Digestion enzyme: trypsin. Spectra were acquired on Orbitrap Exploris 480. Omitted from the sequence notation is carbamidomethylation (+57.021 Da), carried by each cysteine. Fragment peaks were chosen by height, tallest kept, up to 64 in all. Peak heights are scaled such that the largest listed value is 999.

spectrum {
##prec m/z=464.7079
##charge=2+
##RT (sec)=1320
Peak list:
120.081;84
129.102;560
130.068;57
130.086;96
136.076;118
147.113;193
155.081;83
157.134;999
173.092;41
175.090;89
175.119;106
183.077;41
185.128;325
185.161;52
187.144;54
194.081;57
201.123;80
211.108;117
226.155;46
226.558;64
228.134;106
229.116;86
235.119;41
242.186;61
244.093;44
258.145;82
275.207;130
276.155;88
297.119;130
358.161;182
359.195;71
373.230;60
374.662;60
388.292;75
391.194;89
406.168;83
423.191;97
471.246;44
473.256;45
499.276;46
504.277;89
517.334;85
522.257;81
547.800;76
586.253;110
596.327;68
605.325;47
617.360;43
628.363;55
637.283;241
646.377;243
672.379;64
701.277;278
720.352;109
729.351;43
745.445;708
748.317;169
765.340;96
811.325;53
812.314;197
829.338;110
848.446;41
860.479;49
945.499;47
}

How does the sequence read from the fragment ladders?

The 2+ precursor ion, m/z 464.7079, has neutral mass 927.401 Da.

y ions read from the C-terminal end; the starting point is water plus a proton (19.018):
y1 147.113: +128.095 = K
y2 276.155: +129.042 = E
y3 423.191: +147.036 = M(+15.99)
y4 586.253: +163.062 = Y
y5 701.277: +115.024 = D
y6 829.338: +128.061 = Q
Intact peptide (MH+) less the final y ion: 99.07 = V

Answer: the peptide is VQDYM[Oxidation]EK, with calculated mass 927.401 Da.

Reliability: 99%
Explained peaks:
  129.102 y1-H2O+
  130.086 y1-NH3+
  136.076 immonium Y
  147.113 y1+
  211.108 b2-NH3+
  228.134 b2+
  258.145 y2-H2O+
  276.155 y2+
  406.168 y3-NH3+
  423.191 y3+
  522.257 y4-CH4SO+
  586.253 y4+
  637.283 y5-CH4SO+
  701.277 y5+
  765.340 y6-CH4SO+
  811.325 y6-H2O+
  812.314 y6-NH3+
  829.338 y6+
Likely co-fragmented peptide: AIVEEIKK (2+), giving b2+ 185.128, y2+ 275.207, y3+ 388.292, y4+ 517.334, y5+ 646.377, y6+ 745.445